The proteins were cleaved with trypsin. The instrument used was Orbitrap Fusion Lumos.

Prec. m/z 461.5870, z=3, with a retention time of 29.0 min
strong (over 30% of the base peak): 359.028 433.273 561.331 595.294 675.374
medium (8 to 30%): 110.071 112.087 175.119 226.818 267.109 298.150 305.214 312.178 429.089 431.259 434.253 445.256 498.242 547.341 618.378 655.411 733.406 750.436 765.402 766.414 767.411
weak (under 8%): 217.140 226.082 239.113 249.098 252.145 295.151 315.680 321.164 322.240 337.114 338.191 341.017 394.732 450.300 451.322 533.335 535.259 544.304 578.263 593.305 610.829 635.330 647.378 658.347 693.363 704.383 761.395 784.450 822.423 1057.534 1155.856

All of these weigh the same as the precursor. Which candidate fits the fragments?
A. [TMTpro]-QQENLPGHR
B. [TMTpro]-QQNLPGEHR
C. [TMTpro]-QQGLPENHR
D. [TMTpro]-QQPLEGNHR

The peptide is [TMTpro]-QQNLPGEHR (B). A count of matched b and y ions gives 5 for A, 9 for B, 6 for C and 5 for D.

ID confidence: 0.99
Peak assignments: 175.119 is y1, 312.178 is y2, 498.242 is y4, 595.294 is y5, 298.150 is y5^2, 822.423 is y7, 433.273 is b1, 561.331 is b2, 675.374 is b3, 295.151 is y2-17, 578.263 is y5-17, 544.304 is b2-17, 658.347 is b3-17, 533.335 is a2, 647.378 is a3, 239.113 is EH-28 internal, 249.098 is EH-18 internal, 267.109 is EH internal, 110.071 is imm. H, 112.087 is imm. R-17, 305.214 is whole tag